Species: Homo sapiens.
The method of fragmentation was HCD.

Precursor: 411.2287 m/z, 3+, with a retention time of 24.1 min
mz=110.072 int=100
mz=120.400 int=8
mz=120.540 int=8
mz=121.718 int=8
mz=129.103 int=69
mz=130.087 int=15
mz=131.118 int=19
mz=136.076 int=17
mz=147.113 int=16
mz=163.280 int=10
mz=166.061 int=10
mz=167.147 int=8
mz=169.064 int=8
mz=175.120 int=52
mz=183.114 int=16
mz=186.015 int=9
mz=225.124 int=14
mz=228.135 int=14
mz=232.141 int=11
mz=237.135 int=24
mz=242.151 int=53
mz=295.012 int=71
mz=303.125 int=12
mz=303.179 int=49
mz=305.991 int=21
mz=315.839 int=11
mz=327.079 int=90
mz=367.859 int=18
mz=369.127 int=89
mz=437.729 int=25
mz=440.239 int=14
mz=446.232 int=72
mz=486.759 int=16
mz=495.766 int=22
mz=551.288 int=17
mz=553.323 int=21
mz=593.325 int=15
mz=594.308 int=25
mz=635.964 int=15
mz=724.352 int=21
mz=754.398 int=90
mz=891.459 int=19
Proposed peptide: LQVHSNLHAGR - 99%
PTMs: none
Theoretical neutral mass: 1230.6582 Da
Mass error: +5.0 ppm
Bonds covered: 8 of 10
Neutral mass: 1230.664 Da
Residues whose order the peaks leave open: L1-Q2, S5-N6
Peak identities: {"110.072": "imm(H)", "175.120": "y1", "225.124": "b2-17", "228.135": "int. QV", "232.141": "y2", "237.135": "int. VH", "242.151": "b2", "303.179": "y3", "440.239": "y4", "446.232": "y8^2", "486.759": "y9-18^2", "495.766": "y9^2", "551.288": "y10-17^2", "553.323": "y5", "754.398": "y7", "891.459": "y8"}